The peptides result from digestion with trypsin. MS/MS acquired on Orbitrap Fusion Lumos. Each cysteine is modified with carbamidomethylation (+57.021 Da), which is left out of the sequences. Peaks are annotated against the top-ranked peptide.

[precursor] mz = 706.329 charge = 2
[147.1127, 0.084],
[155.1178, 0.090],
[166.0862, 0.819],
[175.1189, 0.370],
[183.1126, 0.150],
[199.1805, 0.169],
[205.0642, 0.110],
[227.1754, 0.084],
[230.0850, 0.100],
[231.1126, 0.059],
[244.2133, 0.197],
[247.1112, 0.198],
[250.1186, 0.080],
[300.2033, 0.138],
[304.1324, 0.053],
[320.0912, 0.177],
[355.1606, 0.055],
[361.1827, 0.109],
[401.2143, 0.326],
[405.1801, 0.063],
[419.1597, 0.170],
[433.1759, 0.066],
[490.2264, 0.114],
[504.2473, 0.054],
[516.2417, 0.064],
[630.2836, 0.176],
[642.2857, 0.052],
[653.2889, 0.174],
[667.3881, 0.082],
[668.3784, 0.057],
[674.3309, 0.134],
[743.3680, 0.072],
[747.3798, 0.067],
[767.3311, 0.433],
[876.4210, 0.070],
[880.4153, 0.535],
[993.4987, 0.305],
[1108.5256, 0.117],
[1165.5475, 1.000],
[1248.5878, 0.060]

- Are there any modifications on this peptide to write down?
  Yes. The peptide carries the following: oxidation on M2.

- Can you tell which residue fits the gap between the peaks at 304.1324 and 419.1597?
  Gap 115.0273: aspartate (D), residue mass 115.0269.

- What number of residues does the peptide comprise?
  Length: 12 residues.

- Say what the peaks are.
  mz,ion
175.12,y1
361.18,y3
490.23,y4
653.29,y5
767.33,y6
880.42,y7
993.50,y8
1108.53,y9
1165.55,y10
247.11,b2
304.13,b3
419.16,b4
1248.59,y11-CH4SO
183.11,b2-CH4SO
355.16,b4-CH4SO
674.33,parent-CH4SO++
199.18,int IL-CO
205.06,int M[Oxidation]G
227.18,int IL
320.09,int M[Oxidation]GD
433.18,int M[Oxidation]GDI

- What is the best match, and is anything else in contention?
  VM[Oxidation]GDILNYEADR
Probability: 99%

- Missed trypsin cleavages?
  None were missed.

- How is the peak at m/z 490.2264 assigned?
  m/z 490.2264 is due to y4, that is, the last 4 residues (EADR), charge 1+.